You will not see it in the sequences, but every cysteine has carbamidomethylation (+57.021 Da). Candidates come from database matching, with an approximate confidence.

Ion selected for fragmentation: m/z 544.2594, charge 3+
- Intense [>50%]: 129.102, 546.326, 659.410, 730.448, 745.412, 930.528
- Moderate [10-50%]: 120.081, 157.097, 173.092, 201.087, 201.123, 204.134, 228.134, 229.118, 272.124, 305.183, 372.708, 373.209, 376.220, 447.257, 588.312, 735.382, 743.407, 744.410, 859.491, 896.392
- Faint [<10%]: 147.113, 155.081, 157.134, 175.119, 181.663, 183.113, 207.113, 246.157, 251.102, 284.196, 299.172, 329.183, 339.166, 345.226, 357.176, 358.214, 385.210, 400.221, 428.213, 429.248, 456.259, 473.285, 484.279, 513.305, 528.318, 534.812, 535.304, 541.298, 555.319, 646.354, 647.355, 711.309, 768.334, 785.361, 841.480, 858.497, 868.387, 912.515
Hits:
1. DYRFEGQFDQVAR 90%
PTMs: none
Mass error: +1.7 ppm
Bond coverage: 8 of 12
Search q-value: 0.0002
Taxon: Mycobacterium tuberculosis
Precursor neutral mass: 1629.756 Da
Identified fragments: 120.081 is imm F | 588.312 is y5 | 735.382 is y6 | 896.392 is b7 | 473.285 is y4 | 456.259 is y4-NH3 | 175.119 is y1 | 251.102 is a2 | 711.309 is b5 | 345.226 is y3 | 246.157 is y2 | 768.334 is b6
Likely co-fragmented peptide: GVAEAIVAATGK/2 at m/z 543.81, with 147.113 is y1 | 157.097 is b2 | 204.134 is y2 | 228.134 is b3 | 305.183 is y3 | 357.176 is b4 | 376.220 is y4 | 428.213 is b5 | 447.257 is y5 | 541.298 is b6 | 546.326 is y6 | 659.410 is y7 | 730.448 is y8 | 859.491 is y9 | 930.528 is y10

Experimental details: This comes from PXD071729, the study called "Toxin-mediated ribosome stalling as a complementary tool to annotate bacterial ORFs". The sample material stems from Mycobacterium tuberculosis H37Rv. The sample was digested using trypsin. Mass spectrometer: Orbitrap Eclipse.